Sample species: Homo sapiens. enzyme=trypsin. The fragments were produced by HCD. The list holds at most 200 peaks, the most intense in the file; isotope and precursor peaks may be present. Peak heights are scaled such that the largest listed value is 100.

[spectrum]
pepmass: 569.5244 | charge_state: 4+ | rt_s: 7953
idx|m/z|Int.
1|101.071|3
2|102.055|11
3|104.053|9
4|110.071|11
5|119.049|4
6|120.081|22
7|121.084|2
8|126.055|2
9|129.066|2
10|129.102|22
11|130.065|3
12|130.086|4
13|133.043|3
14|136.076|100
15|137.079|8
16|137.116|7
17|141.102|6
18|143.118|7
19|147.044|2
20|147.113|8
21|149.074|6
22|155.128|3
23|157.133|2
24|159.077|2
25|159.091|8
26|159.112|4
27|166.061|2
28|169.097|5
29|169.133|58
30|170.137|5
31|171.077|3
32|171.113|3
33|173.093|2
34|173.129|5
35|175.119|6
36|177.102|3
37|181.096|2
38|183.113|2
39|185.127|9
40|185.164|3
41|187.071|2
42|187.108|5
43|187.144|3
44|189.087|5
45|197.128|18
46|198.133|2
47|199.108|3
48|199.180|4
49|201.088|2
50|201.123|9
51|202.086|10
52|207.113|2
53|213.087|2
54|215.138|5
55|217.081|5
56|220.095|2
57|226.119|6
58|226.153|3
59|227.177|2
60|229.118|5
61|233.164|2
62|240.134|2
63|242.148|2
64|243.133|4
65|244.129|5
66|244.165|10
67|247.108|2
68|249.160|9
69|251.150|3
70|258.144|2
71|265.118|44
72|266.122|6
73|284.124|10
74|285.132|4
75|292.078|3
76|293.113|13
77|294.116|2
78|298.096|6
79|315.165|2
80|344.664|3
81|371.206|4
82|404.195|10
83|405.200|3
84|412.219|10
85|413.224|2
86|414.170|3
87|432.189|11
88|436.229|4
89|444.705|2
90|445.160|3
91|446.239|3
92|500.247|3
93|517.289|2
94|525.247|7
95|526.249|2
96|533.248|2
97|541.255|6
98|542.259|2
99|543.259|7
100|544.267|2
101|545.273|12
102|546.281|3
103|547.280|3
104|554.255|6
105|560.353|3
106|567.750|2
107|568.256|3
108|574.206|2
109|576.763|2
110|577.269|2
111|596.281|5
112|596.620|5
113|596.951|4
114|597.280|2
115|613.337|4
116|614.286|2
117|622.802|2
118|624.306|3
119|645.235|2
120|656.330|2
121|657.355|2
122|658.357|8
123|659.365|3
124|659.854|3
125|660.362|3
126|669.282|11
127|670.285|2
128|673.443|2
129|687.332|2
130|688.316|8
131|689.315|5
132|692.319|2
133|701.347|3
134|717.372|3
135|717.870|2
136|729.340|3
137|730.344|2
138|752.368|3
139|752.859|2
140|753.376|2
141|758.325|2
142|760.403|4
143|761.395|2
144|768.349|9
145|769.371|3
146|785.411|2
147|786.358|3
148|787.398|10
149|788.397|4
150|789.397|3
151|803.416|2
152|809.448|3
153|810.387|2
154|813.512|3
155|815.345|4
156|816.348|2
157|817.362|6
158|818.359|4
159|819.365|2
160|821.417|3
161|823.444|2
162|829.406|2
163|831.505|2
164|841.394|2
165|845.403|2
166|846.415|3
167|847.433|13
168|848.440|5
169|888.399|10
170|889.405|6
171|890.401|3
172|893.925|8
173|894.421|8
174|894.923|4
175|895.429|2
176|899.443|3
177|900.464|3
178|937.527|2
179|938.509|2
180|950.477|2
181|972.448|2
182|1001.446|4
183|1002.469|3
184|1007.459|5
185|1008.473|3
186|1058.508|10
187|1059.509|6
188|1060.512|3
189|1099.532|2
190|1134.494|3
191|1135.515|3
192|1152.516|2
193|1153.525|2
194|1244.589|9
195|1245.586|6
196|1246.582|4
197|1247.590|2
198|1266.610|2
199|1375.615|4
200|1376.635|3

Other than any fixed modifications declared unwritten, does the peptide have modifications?
Yes, carbamidomethylation on C17.

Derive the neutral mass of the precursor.
The expression (m/z − 1.00728) × 4 evaluates to 2274.068 Da.

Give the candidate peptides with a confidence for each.
YEPVPADKMWGLAEFHC[+57.0215]PK
Confidence: 99%

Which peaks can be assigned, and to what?
102.055 is E immonium | 104.053 is M immonium | 110.071 is H immonium | 120.081 is F immonium | 121.084 is F immonium isotope | 129.102 is y1-18 | 130.086 is y1-17 | 133.043 is C(cam) immonium | 136.076 is Y immonium | 137.079 is Y immonium isotope | 141.102 is int. PA-28 | 143.118 is int. GL-28 | 147.113 is y1 | 157.133 is int. LA-28 | 159.077 is int. AD-28 | 159.091 is W immonium | 169.097 is int. PA | 169.133 is int. PV-28 | 170.137 is int. PV-28 isotope | 171.113 is int. GL | 173.093 is int. AE-28 | 185.127 is int. LA | 187.071 is int. AD | 197.128 is int. PV | 198.133 is int. PV isotope | 201.088 is int. AE | 226.153 is y2-18 | 242.148 is int. GLA | 244.129 is int. DK | 244.165 is y2 | 265.118 is a2 | 266.122 is a2 isotope | 284.124 is int. PAD | 285.132 is int. FH | 293.113 is b2 | 294.116 is b2 isotope | 298.096 is int. HC[+57.0215] | 315.165 is int. ADK | 344.664 is y5^2 | 404.195 is y3 | 405.200 is y3 isotope | 412.219 is int. PADK | 413.224 is int. PADK isotope | 444.705 is y7^2 | 541.255 is y4 | 542.259 is y4 isotope | 543.259 is int. PADKM | 544.267 is int. PADKM isotope | 574.206 is int. EFHC[+57.0215] | 596.281 is y15^3 | 596.620 is y15^3 isotope | 596.951 is y15^3 2nd isotope | 614.286 is y10-17^2 | 622.802 is y10^2 | 688.316 is y5 | 689.315 is y5 isotope | 729.340 is int. PADKMW | 730.344 is int. PADKMW isotope | 752.368 is y12^2 | 817.362 is y6 | 818.359 is y6 isotope | 819.365 is y6 2nd isotope | 845.403 is y14^2 | 888.399 is y7 | 889.405 is y7 isotope | 890.401 is y7 2nd isotope | 893.925 is y15^2 | 894.421 is y15^2 isotope | 894.923 is y15^2 2nd isotope | 895.429 is y15^2 3rd isotope | 1007.459 is b17-18^2 | 1058.508 is y9 | 1059.509 is y9 isotope | 1060.512 is y9 2nd isotope | 1244.589 is y10 | 1245.586 is y10 isotope | 1246.582 is y10 2nd isotope | 1247.590 is y10 3rd isotope | 1375.615 is y11

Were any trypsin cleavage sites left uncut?
The number of missed sites is 1: after K8.

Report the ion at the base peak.
The ion at m/z 136.076 is Y immonium, corresponding to the immonium ion of tyrosine.

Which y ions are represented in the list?
y1, y2, y3, y4, y5, y6, y7, y9, y10, y11, y12, y14 and y15.

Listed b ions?
b2.